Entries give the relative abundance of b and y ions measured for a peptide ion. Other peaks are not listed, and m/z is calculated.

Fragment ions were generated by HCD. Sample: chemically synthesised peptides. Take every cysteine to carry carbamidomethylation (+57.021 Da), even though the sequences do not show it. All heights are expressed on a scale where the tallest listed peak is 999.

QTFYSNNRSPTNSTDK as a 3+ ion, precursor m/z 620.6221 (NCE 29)
147.113	119	y1
230.114	48	b2
262.140	48	y2
363.187	24	y3
450.219	24	y4
560.273	71	y10 2+
564.262	48	y5
617.295	214	y11 2+
660.811	999	y12 2+
742.342	666	y13 2+
762.363	71	y7
815.876	595	y14 2+
849.395	48	y8
857.377	48	b15 2+
866.400	166	y15 2+

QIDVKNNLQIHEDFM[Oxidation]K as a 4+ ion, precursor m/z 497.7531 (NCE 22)
468.218	130	y7 2+
511.589	261	y12 3+
532.247	174	y8 2+
544.612	348	y13 3+
582.954	999	y14 3+
588.790	130	y9 2+
620.649	87	y15 3+
645.811	43	y10 2+
702.832	87	y11 2+

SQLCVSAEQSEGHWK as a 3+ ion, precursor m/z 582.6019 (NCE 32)
147.113	100	y1
216.098	999	b2
329.182	110	b3
333.192	200	y2
372.177	20	y6 2+
436.206	20	y7 2+
470.251	60	y3
489.213	50	b4
500.728	30	y8 2+
527.273	220	y4
536.246	60	y9 2+
579.762	240	y10 2+
588.281	30	b5
629.297	160	y11 2+
656.315	140	y5
675.313	40	b6
709.312	260	y12 2+
743.347	420	y6
746.350	20	b7
765.854	210	y13 2+
871.406	190	y7
875.393	20	b8
1000.448	240	y8
1071.485	200	y9
1158.517	549	y10
1257.586	220	y11